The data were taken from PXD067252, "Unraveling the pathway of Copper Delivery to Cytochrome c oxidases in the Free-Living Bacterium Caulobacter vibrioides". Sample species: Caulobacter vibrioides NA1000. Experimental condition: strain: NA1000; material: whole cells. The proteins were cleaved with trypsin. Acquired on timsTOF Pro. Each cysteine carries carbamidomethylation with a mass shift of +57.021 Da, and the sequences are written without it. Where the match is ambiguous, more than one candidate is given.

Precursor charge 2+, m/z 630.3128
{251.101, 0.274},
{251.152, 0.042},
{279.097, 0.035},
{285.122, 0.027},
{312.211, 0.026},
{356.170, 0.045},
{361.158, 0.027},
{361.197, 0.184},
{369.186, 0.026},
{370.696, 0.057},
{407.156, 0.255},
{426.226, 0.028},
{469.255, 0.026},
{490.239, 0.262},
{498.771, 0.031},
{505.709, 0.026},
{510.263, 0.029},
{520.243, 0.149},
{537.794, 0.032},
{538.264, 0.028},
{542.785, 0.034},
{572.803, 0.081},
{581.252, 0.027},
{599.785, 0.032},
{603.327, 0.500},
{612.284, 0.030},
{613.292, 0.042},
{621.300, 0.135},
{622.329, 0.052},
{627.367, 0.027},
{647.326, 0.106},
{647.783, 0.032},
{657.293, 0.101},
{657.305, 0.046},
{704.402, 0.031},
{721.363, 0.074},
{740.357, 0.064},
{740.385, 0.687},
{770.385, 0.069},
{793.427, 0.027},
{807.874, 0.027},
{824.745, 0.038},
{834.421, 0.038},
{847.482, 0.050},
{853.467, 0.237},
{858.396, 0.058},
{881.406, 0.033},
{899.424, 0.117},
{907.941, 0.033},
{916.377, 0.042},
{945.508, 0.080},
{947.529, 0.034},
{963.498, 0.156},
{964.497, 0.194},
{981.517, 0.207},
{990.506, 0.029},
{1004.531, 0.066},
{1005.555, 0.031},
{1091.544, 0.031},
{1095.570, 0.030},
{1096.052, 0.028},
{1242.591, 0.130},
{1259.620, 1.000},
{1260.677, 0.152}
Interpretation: DYQLHLEWR
How sure: confident
Competing matches: -
Monoisotopic mass: 1258.6095 Da | Precursor error: +1.3 ppm | Bond coverage: 7 of 8 | Source protein: Endo-1,3-1,4-beta glucanase-related protein (CCNA_01698, A0A0H3C8R4) | Organism: Caulobacter vibrioides | Neutral mass: 1258.611 Da
Assigned peaks: a2 at 251.101; internal-LH at 251.152; b2 at 279.097; y2 at 361.197; y5^2 at 370.696; b3 at 407.156; y3 at 490.239; b4 at 520.243; y8^2 at 572.803; y4 at 603.327; precursor-H2O^2 at 621.300; b5 at 657.293; y5 at 740.385; b6 at 770.385; y6 at 853.467; b7-H2O at 881.406; b7 at 899.424; y7-H2O at 963.498; y7-NH3 at 964.497; y7 at 981.517; precursor at 1259.620